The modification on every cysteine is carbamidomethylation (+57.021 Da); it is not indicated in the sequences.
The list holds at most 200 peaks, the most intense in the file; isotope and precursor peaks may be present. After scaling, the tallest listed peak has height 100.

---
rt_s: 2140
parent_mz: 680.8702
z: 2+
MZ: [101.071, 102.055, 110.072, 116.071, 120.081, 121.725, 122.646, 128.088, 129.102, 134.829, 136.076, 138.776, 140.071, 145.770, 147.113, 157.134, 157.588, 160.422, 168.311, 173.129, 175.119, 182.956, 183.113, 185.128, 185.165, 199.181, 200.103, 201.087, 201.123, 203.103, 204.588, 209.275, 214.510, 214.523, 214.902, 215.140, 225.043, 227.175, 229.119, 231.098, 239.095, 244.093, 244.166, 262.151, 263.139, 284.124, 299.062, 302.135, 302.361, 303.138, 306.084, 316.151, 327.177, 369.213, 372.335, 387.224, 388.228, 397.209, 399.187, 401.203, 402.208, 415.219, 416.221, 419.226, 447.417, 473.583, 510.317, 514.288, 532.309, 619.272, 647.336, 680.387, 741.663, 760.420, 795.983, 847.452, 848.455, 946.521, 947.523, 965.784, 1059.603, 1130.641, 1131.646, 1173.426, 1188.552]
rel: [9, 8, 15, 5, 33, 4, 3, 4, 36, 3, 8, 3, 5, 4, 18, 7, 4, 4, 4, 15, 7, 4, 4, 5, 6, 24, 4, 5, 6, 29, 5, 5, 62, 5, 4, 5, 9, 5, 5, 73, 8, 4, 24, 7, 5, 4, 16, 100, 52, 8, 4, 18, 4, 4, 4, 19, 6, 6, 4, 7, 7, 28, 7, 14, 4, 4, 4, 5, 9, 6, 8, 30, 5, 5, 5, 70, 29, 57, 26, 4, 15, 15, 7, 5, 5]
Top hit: TEALVSIDINSAK (near certain)
Chemical formula: C58H101N15O22; Calculated monoisotopic mass: 1359.7246 Da; Mass error: +0.9 ppm; Explained intensity: 57%; Cleavages seen: 9 of 12; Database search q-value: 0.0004; Precursor neutral mass: 1359.726 Da; Residues the ladder does not order: T1-E2, N10-A12
Matched peaks:
imm. E 102.055
y1-H2O 129.102
y1 147.113
internal AL-CO 157.134
internal AL 185.128
internal EA 201.087
y2-NH3 201.123
a2 203.103
internal ID 229.119
b2 231.098
b3-H2O 284.124
b3 302.135
b3 iso1 303.138
internal SID 316.151
a4 387.224
a4 iso1 388.228
b4-H2O 397.209
b4 415.219
b4 iso1 416.221
y4 419.226
b5 514.288
y5 532.309
y6 647.336
y7 760.420
y8 847.452
y8 iso1 848.455
y9 946.521
y9 iso1 947.523
y10 1059.603
y11 1130.641
y11 iso1 1131.646

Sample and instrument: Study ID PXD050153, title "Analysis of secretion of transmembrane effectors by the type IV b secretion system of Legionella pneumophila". Source organism: Legionella pneumophila. The protease used was trypsin. Instrument used: Q Exactive. Fragmentation used: HCD.